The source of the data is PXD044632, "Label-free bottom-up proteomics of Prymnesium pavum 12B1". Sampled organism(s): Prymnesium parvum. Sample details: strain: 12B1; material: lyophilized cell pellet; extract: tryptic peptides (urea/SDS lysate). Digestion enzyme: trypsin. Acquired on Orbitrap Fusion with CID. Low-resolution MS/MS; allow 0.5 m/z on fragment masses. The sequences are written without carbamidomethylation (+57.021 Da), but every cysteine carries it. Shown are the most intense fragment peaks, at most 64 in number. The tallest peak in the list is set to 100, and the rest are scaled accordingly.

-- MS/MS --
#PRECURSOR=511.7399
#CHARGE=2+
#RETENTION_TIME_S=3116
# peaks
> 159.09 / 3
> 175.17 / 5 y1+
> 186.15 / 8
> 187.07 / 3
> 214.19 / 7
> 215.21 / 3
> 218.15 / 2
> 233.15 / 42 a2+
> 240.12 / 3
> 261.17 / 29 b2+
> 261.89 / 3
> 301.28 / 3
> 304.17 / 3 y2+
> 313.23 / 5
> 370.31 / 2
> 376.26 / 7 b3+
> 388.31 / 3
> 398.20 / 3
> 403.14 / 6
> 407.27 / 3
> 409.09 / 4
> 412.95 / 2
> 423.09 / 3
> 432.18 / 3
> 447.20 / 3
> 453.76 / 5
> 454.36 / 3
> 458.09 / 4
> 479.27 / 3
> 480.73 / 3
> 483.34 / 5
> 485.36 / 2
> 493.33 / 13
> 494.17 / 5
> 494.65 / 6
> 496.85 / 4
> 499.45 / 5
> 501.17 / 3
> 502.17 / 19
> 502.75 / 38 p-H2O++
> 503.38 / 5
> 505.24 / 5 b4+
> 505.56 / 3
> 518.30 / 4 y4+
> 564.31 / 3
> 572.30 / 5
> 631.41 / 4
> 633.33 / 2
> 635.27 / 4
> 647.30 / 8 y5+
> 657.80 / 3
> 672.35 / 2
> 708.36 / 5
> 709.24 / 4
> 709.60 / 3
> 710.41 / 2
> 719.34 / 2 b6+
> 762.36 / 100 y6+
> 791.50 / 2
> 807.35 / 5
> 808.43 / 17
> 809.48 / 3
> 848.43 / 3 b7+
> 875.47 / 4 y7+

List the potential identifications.
FLDEDVER
Confidence in the match: confident

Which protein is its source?
EF-hand domain-containing protein (AB1Y20_004262, A0AB34J7P0), residues 397 to 404.